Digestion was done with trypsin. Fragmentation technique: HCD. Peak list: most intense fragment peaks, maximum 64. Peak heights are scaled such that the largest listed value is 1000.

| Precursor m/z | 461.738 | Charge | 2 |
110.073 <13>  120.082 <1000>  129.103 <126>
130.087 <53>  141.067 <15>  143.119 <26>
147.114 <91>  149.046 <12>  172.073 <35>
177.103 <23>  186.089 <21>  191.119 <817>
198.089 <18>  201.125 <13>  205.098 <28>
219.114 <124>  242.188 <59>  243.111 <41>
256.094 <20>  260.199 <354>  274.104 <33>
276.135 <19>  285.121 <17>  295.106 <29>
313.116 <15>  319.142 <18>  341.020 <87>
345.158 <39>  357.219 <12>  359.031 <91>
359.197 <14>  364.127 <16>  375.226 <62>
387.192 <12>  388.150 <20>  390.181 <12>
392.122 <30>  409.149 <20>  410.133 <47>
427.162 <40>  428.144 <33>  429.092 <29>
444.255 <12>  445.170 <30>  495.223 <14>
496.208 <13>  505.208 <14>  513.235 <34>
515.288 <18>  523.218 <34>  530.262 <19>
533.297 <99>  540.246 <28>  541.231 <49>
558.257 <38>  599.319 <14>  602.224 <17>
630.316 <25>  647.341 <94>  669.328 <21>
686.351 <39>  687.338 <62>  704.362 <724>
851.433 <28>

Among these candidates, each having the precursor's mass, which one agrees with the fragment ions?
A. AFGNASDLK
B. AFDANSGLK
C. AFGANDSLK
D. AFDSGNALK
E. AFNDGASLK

A (AFGNASDLK).

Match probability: 99%
Ions assigned: Imm-F = 120.08, y(1)-H2O+ = 129.10, y(1)-NH3+ = 130.09, y(1)+ = 147.11, GN internal = 172.07, FG-CO internal = 177.10, NA internal = 186.09, a(2)+ = 191.12, FG internal = 205.10, b(2)+ = 219.11, y(2)-H2O+ = 242.19, GNA internal = 243.11, ASD-H2O internal = 256.09, y(2)+ = 260.20, ASD internal = 274.10, b(3)+ = 276.14, FGN internal = 319.14, y(3)-H2O+ = 357.22, y(3)+ = 375.23, ASDL internal = 387.19, NASD internal = 388.15, b(4)+ = 390.18, y(5)-H2O+ = 515.29, y(5)+ = 533.30, y(6)-NH3+ = 630.32, y(6)+ = 647.34, y(7)-H2O+ = 686.35, y(7)-NH3+ = 687.34, y(7)+ = 704.36, y(8)+ = 851.43